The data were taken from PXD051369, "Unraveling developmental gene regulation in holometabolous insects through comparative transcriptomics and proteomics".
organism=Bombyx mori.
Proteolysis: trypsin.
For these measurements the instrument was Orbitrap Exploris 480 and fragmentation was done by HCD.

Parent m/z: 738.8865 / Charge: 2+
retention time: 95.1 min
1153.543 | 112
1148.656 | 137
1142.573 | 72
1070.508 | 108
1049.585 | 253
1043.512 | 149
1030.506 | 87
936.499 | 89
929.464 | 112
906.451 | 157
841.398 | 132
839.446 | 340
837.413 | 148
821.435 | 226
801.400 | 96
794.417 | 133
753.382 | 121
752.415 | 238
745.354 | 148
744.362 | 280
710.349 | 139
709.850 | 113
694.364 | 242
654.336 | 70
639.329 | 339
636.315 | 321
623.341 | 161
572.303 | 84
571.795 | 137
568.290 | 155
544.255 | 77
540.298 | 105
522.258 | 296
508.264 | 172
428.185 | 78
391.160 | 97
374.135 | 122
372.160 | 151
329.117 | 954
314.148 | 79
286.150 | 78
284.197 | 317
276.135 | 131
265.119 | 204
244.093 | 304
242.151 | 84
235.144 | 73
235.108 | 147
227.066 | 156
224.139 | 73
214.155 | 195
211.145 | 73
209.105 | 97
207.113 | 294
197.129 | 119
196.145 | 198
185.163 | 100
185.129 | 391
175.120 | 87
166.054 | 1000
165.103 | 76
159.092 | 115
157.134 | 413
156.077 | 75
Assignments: y1 +M[+15.9949] at 166.054, y2 +Y at 329.117, y3 +V at 428.185, b5 at 568.290, b6 +A at 639.329, b7 +L at 752.415, b8 +S at 839.446, b9 +P at 936.499, b10 +I at 1049.585, b11 +V at 1148.656, y2-CH4SO at 265.119, b8-H2O at 821.435, a2 at 185.163, a5 at 540.298
Peptide call: IVSMHALSPIVYM[+15.9949] [confident, 99%]
Mods: oxidation on M13 | Calculated mass: 1475.7516 Da | Error: +4.6 ppm | Share of listed intensity explained: 36% | Backbone bonds with an ion: 8 of 12 | Observed mass: 1475.758 Da | Termini: one end was not made by the enzyme | Residues whose order the peaks leave open: I1-H5